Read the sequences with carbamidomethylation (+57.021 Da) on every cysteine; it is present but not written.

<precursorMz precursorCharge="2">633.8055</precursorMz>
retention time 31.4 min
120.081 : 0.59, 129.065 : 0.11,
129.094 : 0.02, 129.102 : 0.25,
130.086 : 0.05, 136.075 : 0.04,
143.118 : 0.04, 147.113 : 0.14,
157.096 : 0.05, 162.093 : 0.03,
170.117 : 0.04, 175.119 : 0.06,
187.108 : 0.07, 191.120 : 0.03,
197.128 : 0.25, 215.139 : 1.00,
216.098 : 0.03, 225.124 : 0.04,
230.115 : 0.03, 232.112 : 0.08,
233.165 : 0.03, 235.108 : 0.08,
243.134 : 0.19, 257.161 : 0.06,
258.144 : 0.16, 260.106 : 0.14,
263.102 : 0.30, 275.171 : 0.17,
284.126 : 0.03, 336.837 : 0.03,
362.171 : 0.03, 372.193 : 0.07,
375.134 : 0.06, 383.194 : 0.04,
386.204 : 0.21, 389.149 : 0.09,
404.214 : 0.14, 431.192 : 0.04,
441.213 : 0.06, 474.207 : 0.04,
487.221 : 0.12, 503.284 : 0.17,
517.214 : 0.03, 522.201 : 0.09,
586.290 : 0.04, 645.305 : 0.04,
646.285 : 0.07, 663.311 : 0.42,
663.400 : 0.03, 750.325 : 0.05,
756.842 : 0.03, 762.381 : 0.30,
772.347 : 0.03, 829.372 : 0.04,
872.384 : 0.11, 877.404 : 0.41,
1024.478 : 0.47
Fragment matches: 147.11 y(1) +K, 275.17 y(2) +Q, 404.21 y(3) +E, 503.28 y(4) +V, 663.31 y(5) +C, 762.38 y(6) +V, 877.40 y(7) +D, 1024.48 y(8) +F, 243.13 b(2) +EI, 129.10 y(1)-18, 130.09 y(1)-17, 257.16 y(2)-18, 258.14 y(2)-17, 386.20 y(3)-18, 645.31 y(5)-18, 646.29 y(5)-17, 225.12 b(2)-18, 372.19 b(3)-18, 487.22 b(4)-18, 586.29 b(5)-18, 215.14 a(2), 232.11 internal VC-28, 235.11 internal FD-28, 260.11 internal VC, 263.10 internal FD, 362.17 internal FDV, 375.13 internal DVC, 389.15 internal CVE, 522.20 internal FDVC, 120.08 immonium F
Matches:
- EIFDVCVEQK	confident
PTMs: only the fixed ones | Formula: C55H87N13O19S | Calculated monoisotopic mass: 1265.5962 Da | Intensity explained: 81% | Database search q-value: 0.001 | Residues whose order the peaks leave open: E1-I2

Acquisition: Proteolysis: trypsin. Instrument: Q Exactive HF (fragmentation by HCD).